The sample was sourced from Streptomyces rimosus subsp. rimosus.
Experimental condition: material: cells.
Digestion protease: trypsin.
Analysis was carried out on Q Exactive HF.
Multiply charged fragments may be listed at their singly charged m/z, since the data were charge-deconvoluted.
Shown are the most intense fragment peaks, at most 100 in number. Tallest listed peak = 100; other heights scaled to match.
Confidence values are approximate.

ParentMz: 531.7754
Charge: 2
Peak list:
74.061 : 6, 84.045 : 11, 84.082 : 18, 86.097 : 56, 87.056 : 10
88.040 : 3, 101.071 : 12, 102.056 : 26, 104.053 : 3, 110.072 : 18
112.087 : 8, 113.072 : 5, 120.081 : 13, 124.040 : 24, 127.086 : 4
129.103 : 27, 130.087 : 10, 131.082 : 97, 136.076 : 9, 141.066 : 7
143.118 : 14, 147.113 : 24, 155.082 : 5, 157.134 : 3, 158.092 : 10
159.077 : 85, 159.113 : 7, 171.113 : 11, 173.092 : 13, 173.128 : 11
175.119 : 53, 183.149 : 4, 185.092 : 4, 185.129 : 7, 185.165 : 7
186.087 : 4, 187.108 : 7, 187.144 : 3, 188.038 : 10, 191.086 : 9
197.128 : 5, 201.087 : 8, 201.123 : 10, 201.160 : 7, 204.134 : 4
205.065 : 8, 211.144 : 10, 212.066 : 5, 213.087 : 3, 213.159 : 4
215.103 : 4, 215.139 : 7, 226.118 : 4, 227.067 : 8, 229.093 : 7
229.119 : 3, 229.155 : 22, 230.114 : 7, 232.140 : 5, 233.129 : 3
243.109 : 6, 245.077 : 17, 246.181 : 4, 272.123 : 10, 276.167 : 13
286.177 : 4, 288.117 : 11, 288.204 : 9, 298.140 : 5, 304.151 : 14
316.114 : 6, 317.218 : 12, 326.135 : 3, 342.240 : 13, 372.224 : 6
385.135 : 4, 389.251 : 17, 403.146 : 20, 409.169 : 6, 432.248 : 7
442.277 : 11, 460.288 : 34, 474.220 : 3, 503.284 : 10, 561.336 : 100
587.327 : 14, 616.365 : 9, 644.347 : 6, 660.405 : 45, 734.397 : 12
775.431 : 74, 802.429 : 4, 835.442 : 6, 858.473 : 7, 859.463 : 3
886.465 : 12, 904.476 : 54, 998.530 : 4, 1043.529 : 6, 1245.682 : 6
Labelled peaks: 175.119 y1 +R, 276.167 y2 +T, 389.251 y3 +L, 460.288 y4 +A, 561.336 y5 +T, 660.405 y6 +V, 775.431 y7 +D, 904.476 y8 +E, 159.077 b2 +SA, 288.117 b3 +E, 403.146 b4 +D, 158.092 y1-NH3, 372.224 y3-NH3, 442.277 y4-H2O, 886.465 y8-H2O, 141.066 b2-H2O, 385.135 b4-H2O, 131.082 a2, 155.082 int TA-H2O, 157.134 int AL-CO, 173.092 int TA, 173.128 int VT-CO, 185.129 int AL, 187.108 int DV-CO, 187.144 int LT-CO, 197.128 int LT-H2O, 201.087 int AE, 201.123 int VT, 215.103 int DV, 215.139 int LT, 227.067 int ED-H2O, 245.077 int ED, 286.177 int TAL, 316.114 int AED, 74.061 Imm-T, 84.045 Imm-E-H2O, 86.097 Imm-L/I, 88.040 Imm-D, 102.056 Imm-E, 112.087 Imm-R-NH3
Peptide: SAEDVTALTR
Est. probability: 99%
Could also be: none
Mass error: +0.9 ppm | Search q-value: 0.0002 | Source protein: Glutamyl-tRNA(Gln) amidotransferase subunit A (gatA1, A0ABY3YZT0) | Location: 342-351 | Species: Streptomyces rimosus | Observed mass: 1061.536 Da